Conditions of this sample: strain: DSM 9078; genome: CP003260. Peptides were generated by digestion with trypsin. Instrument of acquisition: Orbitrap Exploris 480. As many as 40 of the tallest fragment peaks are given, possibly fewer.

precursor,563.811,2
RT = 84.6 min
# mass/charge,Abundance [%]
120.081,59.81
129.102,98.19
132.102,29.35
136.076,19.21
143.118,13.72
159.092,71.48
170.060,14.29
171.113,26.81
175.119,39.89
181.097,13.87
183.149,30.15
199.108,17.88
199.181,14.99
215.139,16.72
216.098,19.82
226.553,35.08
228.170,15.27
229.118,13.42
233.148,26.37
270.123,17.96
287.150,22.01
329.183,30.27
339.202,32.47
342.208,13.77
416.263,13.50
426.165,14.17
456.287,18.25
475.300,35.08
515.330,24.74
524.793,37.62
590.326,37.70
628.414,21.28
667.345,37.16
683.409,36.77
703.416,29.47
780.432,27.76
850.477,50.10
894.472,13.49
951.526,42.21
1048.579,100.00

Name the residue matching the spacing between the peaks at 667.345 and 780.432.
Gap 113.087: leucine or isoleucine (L/I), residue mass 113.084.

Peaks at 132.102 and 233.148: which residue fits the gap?
The residue matching the gap of 101.046 is threonine (T), residue mass 101.048.

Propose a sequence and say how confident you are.
KFYDLINTL
ID confidence: 99%

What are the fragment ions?
| m/z | ion |
|---|---|
| 120.08 | immonium F |
| 132.10 | y1 |
| 136.08 | immonium Y |
| 215.14 | y2-H2O |
| 233.15 | y2 |
| 329.18 | y3-H2O |
| 426.17 | internal FYD |
| 667.35 | b5 |
| 780.43 | b6 |
| 894.47 | b7 |

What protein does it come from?
sucrose-phosphate synthase (Ferpe_0508, H9UAV3), residues 467 to 475.

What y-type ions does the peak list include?
y1 and y2.

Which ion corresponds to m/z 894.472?
The peak at m/z 894.472 belongs to b7, i.e. the first 7 residues (KFYDLIN), charge 1+.